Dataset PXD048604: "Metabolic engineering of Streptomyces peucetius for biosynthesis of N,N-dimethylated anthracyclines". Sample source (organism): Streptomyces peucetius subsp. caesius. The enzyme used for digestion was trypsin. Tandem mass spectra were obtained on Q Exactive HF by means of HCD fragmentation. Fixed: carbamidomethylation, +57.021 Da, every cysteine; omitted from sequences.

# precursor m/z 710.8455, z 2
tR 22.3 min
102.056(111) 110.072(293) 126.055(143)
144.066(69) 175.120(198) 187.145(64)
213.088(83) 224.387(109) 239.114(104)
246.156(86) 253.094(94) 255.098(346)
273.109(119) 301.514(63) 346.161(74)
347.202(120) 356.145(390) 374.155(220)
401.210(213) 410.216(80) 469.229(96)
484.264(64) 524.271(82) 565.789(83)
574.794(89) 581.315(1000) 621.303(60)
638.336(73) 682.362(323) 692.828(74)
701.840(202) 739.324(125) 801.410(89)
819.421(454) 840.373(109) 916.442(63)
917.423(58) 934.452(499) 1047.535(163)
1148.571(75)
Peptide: [Acetyl]-TETIDHTPHTAR
Probability: 0.99
Matched intensity: 90%; Backbone bonds with an ion: 11 of 11; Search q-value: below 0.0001; Neutral mass: 1419.676 Da; Residues whose order the peaks leave open: none
Explained peaks:
102.056(111) [imm(E)] 110.072(293) [imm(H)] 126.055(143) [n/a]
144.066(69) [b1] 175.120(198) [y1] 187.145(64) [n/a]
213.088(83) [n/a] 224.387(109) [n/a] 239.114(104) [internal HT]
246.156(86) [y2] 253.094(94) [internal DH] 255.098(346) [b2-H2O]
273.109(119) [b2] 301.514(63) [n/a] 346.161(74) [a3]
347.202(120) [y3] 356.145(390) [b3-H2O] 374.155(220) [b3]
401.210(213) [y7-H2O++] 410.216(80) [y7++] 469.229(96) [b4-H2O]
484.264(64) [y4] 524.271(82) [y9++] 565.789(83) [y10-H2O++]
574.794(89) [y10++] 581.315(1000) [y5] 621.303(60) [n/a]
638.336(73) [n/a] 682.362(323) [y6] 692.828(74) [n/a]
701.840(202) [p-H2O++] 739.324(125) [b6] 801.410(89) [y7-H2O]
819.421(454) [y7] 840.373(109) [b7] 916.442(63) [y8-H2O]
917.423(58) [y8-NH3] 934.452(499) [y8] 1047.535(163) [y9]
1148.571(75) [y10]